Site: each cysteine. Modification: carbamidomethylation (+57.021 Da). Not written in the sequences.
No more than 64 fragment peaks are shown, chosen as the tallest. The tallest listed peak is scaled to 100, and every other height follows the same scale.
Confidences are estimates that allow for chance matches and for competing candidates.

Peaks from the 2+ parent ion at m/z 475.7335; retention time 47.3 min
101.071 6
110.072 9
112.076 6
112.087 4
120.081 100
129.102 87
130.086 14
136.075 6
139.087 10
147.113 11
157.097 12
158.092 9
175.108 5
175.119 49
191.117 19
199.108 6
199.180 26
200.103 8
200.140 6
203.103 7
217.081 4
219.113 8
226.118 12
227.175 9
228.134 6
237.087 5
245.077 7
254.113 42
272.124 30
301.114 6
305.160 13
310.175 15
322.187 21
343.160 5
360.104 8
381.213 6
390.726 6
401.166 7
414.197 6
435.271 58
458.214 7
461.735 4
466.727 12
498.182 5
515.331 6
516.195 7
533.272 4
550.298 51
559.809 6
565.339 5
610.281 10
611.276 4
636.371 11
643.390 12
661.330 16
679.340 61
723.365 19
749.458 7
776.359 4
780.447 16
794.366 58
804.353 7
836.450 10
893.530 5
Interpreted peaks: 175.12 is y1 +R, 322.19 is y2 +F, 435.27 is y3 +I, 550.30 is y4 +D, 679.34 is y5 +E, 794.37 is y6 +D, 776.36 is b6, 158.09 is y1-NH3, 305.16 is y2-NH3, 533.27 is y4-NH3, 661.33 is y5-H2O, 611.28 is b5-H2O, 217.08 is internal-DE-CO, 245.08 is internal-DE, 360.10 is internal-DED, 112.09 is immonium R-NH3, 120.08 is immonium F
Interpretation: RDEDIFR (0.45); alternatively RDEDLFR (0.45)
Leucine and isoleucine cannot be told apart here.

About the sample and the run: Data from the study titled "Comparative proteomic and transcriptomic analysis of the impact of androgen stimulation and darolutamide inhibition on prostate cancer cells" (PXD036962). The specimen is from Homo sapiens. Recorded for this sample: strain: VCaP; material: prostate cancer cell line. The peptides result from digestion with trypsin. The instrument in this experiment was Q Exactive Plus; ions were fragmented by HCD.